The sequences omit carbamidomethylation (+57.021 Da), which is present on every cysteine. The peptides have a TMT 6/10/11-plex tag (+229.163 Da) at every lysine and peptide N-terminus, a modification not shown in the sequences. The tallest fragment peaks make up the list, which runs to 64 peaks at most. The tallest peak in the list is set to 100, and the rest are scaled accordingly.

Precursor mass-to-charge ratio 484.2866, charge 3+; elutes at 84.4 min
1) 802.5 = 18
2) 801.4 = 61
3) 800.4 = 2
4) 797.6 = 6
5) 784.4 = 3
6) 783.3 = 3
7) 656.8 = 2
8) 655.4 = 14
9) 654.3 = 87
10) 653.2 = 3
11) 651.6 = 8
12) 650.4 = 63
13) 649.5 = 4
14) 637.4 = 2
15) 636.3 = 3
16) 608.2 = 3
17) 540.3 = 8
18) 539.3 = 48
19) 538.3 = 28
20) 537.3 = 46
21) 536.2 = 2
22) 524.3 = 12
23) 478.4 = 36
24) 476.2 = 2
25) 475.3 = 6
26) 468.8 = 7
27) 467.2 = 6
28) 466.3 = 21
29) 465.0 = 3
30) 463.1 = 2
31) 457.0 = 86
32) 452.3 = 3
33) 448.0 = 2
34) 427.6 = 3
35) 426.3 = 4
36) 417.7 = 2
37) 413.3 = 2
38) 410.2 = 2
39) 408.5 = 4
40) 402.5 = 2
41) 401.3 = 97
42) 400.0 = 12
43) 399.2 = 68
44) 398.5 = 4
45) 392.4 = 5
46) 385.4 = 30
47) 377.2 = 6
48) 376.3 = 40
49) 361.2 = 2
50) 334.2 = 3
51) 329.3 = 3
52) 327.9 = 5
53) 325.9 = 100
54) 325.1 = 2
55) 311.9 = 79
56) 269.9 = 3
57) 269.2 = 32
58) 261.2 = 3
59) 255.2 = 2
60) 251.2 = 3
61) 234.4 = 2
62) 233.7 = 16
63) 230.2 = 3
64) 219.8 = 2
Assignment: VHAIFN[Deamidated]YK, 99%
Formula: C64[13C]8H109N13[15N]2O16
Calculated monoisotopic mass: 1449.8386 Da
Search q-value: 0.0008
Species: Paratrimastix pyriformis
Order not shown by the fragments: none
Labelled peaks: 233.7 b2++, 269.2 b3++, 325.9 b4++, 329.3 b1, 376.3 y1, 377.2 y1 isotope, 399.2 b5++, 401.3 y4++, 457.0 b6++, 466.3 b2, 467.2 b2 isotope, 478.4 prec-H2O+++, 537.3 b3, 539.3 y2, 540.3 y2 isotope, 650.4 b4, 654.3 y3, 655.4 y3 isotope, 797.6 b5, 801.4 y4, 802.5 y4 isotope

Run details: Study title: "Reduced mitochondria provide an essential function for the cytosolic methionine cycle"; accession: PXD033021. Derived from Paratrimastix pyriformis. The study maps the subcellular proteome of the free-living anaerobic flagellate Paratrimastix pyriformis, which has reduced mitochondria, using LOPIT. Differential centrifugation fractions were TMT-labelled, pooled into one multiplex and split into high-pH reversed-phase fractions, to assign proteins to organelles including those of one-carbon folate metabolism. Experimental condition: material: cells; tmt channels: differential centrifugation subcellular fractions (LOPIT). Peptides were generated by digestion with trypsin. For these measurements the instrument was Orbitrap Fusion and fragmentation was done by CID. Fragment tolerance: 0.5 m/z.